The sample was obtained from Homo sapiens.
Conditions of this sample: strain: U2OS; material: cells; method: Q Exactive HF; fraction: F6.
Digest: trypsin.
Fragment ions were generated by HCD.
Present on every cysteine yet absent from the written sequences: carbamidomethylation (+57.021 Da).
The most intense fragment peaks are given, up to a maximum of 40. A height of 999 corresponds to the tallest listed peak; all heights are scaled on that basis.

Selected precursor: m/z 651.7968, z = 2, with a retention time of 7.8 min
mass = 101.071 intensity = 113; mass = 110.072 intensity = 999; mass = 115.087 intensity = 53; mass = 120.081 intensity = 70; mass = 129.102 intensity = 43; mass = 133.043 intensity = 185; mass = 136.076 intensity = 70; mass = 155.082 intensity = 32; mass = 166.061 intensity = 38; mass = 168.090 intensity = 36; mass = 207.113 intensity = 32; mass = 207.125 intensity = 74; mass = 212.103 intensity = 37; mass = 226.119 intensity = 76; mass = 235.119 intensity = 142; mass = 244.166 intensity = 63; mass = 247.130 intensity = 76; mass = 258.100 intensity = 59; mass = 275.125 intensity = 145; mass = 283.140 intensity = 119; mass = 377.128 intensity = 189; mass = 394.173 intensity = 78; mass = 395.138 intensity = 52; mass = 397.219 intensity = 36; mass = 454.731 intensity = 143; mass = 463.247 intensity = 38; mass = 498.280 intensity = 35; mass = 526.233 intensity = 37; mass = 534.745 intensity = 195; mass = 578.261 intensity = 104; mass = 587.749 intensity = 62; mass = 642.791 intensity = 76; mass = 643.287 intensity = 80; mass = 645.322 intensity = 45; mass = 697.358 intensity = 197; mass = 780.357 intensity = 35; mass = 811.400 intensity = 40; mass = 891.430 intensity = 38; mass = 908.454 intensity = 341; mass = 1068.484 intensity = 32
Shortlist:
  FSCPNPHCRK (0.99)
Modifications: only the fixed ones
Calculated mass: 1301.5757 Da
Precursor error: +2.5 ppm
Bonds covered: 6 of 9
Taxon: Homo sapiens
Stretches of unproven order: P6-H7, C8-K10
Annotation: 110.072 [immonium H], 120.081 [immonium F], 129.102 [y1-H2O], 133.043 [immonium C(cam)], 207.113 [a2], 207.125 [int PH-CO], 212.103 [int PN], 235.119 [int PH], 377.128 [b3-H2O], 395.138 [b3], 454.731 [y7²⁺], 463.247 [y3], 526.233 [y8-NH3²⁺], 534.745 [y8²⁺], 578.261 [y9²⁺], 642.791 [prec-H2O²⁺], 643.287 [prec-NH3²⁺], 697.358 [y5], 811.400 [y6], 891.430 [y7-NH3], 908.454 [y7], 1068.484 [y8]